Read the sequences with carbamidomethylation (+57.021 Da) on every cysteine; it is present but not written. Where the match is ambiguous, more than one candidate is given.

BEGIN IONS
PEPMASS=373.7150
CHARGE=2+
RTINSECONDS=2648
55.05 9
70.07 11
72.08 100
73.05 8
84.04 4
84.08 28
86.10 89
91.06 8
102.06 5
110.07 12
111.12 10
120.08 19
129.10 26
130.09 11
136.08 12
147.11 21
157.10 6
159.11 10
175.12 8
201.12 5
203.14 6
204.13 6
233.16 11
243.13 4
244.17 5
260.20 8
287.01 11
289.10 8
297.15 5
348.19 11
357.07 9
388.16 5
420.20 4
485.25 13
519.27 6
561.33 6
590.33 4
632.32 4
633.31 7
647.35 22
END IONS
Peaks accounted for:
72.08 Imm-V
84.08 Imm-K-17
86.10 Imm-L/I
129.10 a2
130.09 y1-17
147.11 y1
157.10 b2
260.20 y2
289.10 int GAC
388.16 b4
590.33 y5
647.35 y6
Top hit: VGACVLK (confident, 99%)
Mods: only the fixed ones; Elemental formula: C32H59N9O9S; Theoretical neutral mass: 745.4156 Da; Cleavages seen: 5 of 6; Protein's organism: Mus musculus; Measured neutral mass: 745.415 Da; Order not shown by the fragments: A3-C4

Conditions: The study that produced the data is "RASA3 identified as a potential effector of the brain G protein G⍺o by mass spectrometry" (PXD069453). Sampled organism(s): Mus musculus. The sample: material: whole brain lysate immunoprecipitate; treatment: control IgG IP; extract: gel plug in-gel tryptic digest. The protease used was trypsin. Data acquired on Q Exactive Plus.